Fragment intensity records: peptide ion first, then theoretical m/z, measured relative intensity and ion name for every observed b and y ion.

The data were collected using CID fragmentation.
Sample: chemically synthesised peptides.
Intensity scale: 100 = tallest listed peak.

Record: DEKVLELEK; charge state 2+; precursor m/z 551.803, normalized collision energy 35
<peaks>
(245.077,4) b(2)
(276.155,3) y(2)
(357.687,2) b(6) 2+
(373.172,6) b(3)
(389.239,17) y(3)
(429.768,53) y(7) 2+
(472.240,24) b(4)
(494.290,100) y(8) 2+
(518.282,13) y(4)
(585.324,6) b(5)
(631.366,54) y(5)
(714.367,10) b(6)
(730.435,59) y(6)
(827.451,3) b(7)
(858.529,16) y(7)
(956.494,8) b(8)
</peaks>

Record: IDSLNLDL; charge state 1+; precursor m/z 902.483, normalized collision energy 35
<peaks>
(316.150,2) b(3)
(429.234,6) b(4)
(474.256,10) y(4)
(543.277,52) b(5)
(587.340,3) y(5)
(656.361,83) b(6)
(674.372,8) y(6)
(771.388,100) b(7)
(789.399,3) y(7)
</peaks>

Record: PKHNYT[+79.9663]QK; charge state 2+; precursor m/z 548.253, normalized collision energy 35
<peaks>
(226.155,3) b(2)
(435.679,1) y(6) 2+
(456.185,1) y(3)
(499.726,100) y(7) 2+
(640.320,2) b(5)
(733.292,1) y(5)
(870.351,5) y(6)
</peaks>

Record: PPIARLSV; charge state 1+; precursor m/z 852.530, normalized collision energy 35
<peaks>
(308.197,17) b(3)
(379.234,27) b(4)
(474.303,19) y(4)
(535.335,100) b(5)
(545.341,19) y(5)
(648.419,35) b(6)
(658.425,16) y(6)
(735.451,74) b(7)
(755.477,42) y(7)
</peaks>

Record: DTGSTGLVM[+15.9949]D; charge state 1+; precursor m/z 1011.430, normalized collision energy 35
<peaks>
(380.149,13) y(3)
(493.233,4) y(4)
(519.205,2) b(6)
(550.254,18) y(5)
(632.289,27) b(7)
(651.302,25) y(6)
(731.357,100) b(8)
(738.334,10) y(7)
(795.355,29) y(8)
(878.392,47) b(9)
(896.403,6) y(9)
</peaks>

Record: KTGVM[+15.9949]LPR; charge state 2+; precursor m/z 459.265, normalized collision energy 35
<peaks>
(175.119,2) y(1)
(230.150,5) b(2)
(272.172,6) y(2)
(316.183,1) y(5) 2+
(344.694,2) y(6) 2+
(385.256,8) y(3)
(386.240,5) b(4)
(395.218,15) y(7) 2+
(532.291,11) y(4)
(533.275,4) b(5)
(631.360,4) y(5)
(646.359,3) b(6)
(688.381,51) y(6)
(789.429,100) y(7)
</peaks>

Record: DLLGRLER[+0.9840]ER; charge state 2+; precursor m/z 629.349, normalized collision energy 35
<peaks>
(229.118,2) b(2)
(304.162,11) y(2)
(342.202,1) b(3)
(461.247,10) y(3)
(515.294,3) y(8) 2+
(555.325,4) b(5)
(571.836,100) y(9) 2+
(590.289,5) y(4)
(668.409,1) b(6)
(703.373,3) y(5)
(797.452,16) b(7)
(954.537,2) b(8)
(1083.579,11) b(9)
</peaks>

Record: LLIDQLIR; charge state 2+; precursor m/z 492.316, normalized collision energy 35
<peaks>
(175.119,4) y(1)
(227.175,36) b(2)
(288.203,8) y(2)
(340.259,7) b(3)
(379.232,12) y(6) 2+
(401.287,5) y(3)
(435.774,4) y(7) 2+
(455.286,5) b(4)
(529.346,9) y(4)
(583.345,3) b(5)
(644.373,39) y(5)
(696.429,6) b(6)
(757.457,100) y(6)
(809.513,6) b(7)
(870.541,3) y(7)
</peaks>

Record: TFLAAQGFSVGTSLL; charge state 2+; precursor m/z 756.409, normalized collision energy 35
<peaks>
(245.186,4) y(2)
(249.123,5) b(2)
(332.218,7) y(3)
(362.207,16) b(3)
(433.245,22) b(4)
(490.287,30) y(5)
(504.282,26) b(5)
(589.356,28) y(6)
(632.340,50) b(6)
(676.388,100) y(7)
(689.362,10) b(7)
(823.456,8) y(8)
(836.430,84) b(8)
(880.477,61) y(9)
(923.462,20) b(9)
(1008.536,43) y(10)
(1022.531,42) b(10)
(1079.552,39) b(11)
(1150.610,21) y(12)
(1180.600,18) b(12)
(1267.632,16) b(13)
(1380.716,3) b(14)
</peaks>

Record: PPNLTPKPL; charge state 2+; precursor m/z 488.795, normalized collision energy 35
<peaks>
(195.113,1) b(2)
(227.655,1) y(4) 2+
(229.155,85) y(2)
(309.156,2) b(3)
(357.250,7) y(3)
(374.721,4) b(7) 2+
(422.240,10) b(4)
(423.248,37) b(8) 2+
(440.269,30) y(8) 2+
(454.302,8) y(4)
(523.287,34) b(5)
(555.350,6) y(5)
(620.340,1) b(6)
(668.434,2) y(6)
(748.435,100) b(7)
(782.477,4) y(7)
(879.530,4) y(8)
</peaks>

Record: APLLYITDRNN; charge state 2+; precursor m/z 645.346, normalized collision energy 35
<peaks>
(247.104,2) y(2)
(282.181,11) b(3)
(395.265,31) b(4)
(403.205,12) y(3)
(448.217,4) y(7) 2+
(504.759,5) y(8) 2+
(518.232,25) y(4)
(522.298,11) b(9) 2+
(558.329,50) b(5)
(561.301,10) y(9) 2+
(579.319,36) b(10) 2+
(609.828,35) y(10) 2+
(619.279,75) y(5)
(671.413,25) b(6)
(732.363,71) y(6)
(772.460,11) b(7)
(887.487,10) b(8)
(895.427,100) y(7)
(1008.511,30) y(8)
(1043.588,12) b(9)
(1121.595,11) y(9)
(1157.631,5) b(10)
</peaks>